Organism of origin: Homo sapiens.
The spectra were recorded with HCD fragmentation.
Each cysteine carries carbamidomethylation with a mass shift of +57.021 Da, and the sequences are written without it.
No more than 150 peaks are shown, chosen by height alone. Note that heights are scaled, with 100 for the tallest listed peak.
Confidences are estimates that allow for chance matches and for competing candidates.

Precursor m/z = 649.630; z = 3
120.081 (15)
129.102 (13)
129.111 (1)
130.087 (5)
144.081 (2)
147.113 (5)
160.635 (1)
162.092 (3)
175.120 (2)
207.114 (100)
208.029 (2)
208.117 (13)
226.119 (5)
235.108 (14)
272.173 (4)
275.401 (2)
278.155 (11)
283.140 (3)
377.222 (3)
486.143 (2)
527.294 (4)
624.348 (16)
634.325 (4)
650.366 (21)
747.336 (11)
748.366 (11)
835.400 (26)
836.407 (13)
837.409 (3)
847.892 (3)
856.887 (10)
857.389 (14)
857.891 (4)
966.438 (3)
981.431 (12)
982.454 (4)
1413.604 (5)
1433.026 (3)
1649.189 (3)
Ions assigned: y1 147.11; y2 278.16; y3 377.22; y5 634.33; y6 748.37; y7 835.40; y8 966.44; y15^2 856.89; b2 235.11; b9 981.43; y1-18 129.10; y1-17 130.09; a2 207.11; imm(F) 120.08; a2 M+1 208.12; y7 M+1 836.41; y7 M+2 837.41; y15^2 M+1 857.39; y15^2 M+2 857.89
Possible identities:
- SFGDKPYGEMSNQEVMK (0.99)
Chemical formula: C83H127N21O29S2 | Theoretical neutral mass: 1945.8550 Da | Matched intensity: 74% | Bonds covered: 8 of 16 | From protein: Ephrin type-A receptor 1 (EPHA1, P21709) | Measured neutral mass: 1945.868 Da | Order not shown by the fragments: S1-F2, G3-E9, Q13-E14